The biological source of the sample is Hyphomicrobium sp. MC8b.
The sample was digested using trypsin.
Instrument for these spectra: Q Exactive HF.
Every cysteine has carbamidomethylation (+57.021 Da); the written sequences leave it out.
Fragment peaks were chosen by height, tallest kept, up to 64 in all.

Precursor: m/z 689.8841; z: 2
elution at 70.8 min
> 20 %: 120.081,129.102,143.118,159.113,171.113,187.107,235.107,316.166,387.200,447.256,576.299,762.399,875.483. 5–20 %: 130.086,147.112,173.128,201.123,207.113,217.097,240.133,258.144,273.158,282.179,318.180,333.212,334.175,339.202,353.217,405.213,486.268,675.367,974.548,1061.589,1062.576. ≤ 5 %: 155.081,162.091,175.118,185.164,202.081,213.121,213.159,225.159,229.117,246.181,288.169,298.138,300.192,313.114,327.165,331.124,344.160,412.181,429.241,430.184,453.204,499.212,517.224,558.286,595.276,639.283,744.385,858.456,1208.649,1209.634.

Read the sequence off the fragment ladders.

The precursor's neutral mass is 1377.754 Da, given m/z 689.8841 and charge 2+.

y ions: C-terminus first, starting mass water plus a proton (19.018):
y1 147.112: +128.094 = K
y2 246.181: +99.069 = V
y3 333.212: +87.031 = S
y4 447.256: +114.044 = N
y5 576.299: +129.043 = E
y6 675.367: +99.068 = V
y7 762.399: +87.032 = S
y8 875.483: +113.084 = L/I
y9 974.548: +99.065 = V
y10 1061.589: +87.041 = S
y11 1208.649: +147.060 = F
Gap from the last y ion to MH+: 170.11 = a gap that fits A + V, or G + L/I (order open)

b ladder as read from the N-terminus, with a proton (1.007) as the base:
b2 171.113: +170.106 = a gap that fits A + V, or G + L/I (order open)
b3 318.180: +147.067 = F
b4 405.213: +87.033 = S

What the steps support is [170.106]FSVLSVENSVK; they leave the rest open. Leu and Ile weigh the same, so both are written L.

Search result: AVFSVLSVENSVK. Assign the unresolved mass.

AV accounts for the 170.106 gap (calc. 170.106).
Total: 1377.750 Da calculated, 1377.754 Da from the precursor.

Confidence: 99%
Fragment ions: {"147.11": "y1", "246.18": "y2", "333.21": "y3", "447.26": "y4", "576.30": "y5", "675.37": "y6", "762.40": "y7", "875.48": "y8", "974.55": "y9", "1061.59": "y10", "1208.65": "y11", "171.11": "b2", "318.18": "b3", "405.21": "b4", "129.10": "y1-H2O", "130.09": "y1-NH3", "429.24": "y4-H2O", "558.29": "y5-H2O", "744.39": "y7-H2O", "858.46": "y8-NH3", "387.20": "b4-H2O", "486.27": "b5-H2O", "143.12": "a2", "159.11": "SV-CO internal", "173.13": "LS-CO internal", "185.16": "VL-CO internal", "187.11": "SV internal", "201.12": "LS internal", "202.08": "NS internal", "207.11": "FS-CO internal", "213.16": "VL internal", "217.10": "FS-H2O internal", "229.12": "VE internal", "235.11": "FS internal", "282.18": "SVL-H2O internal", "300.19": "SVL internal", "313.11": "ENS-H2O internal", "316.17": "VFS-H2O internal", "331.12": "ENS internal", "334.18": "VFS internal", "120.08": "imm. F"}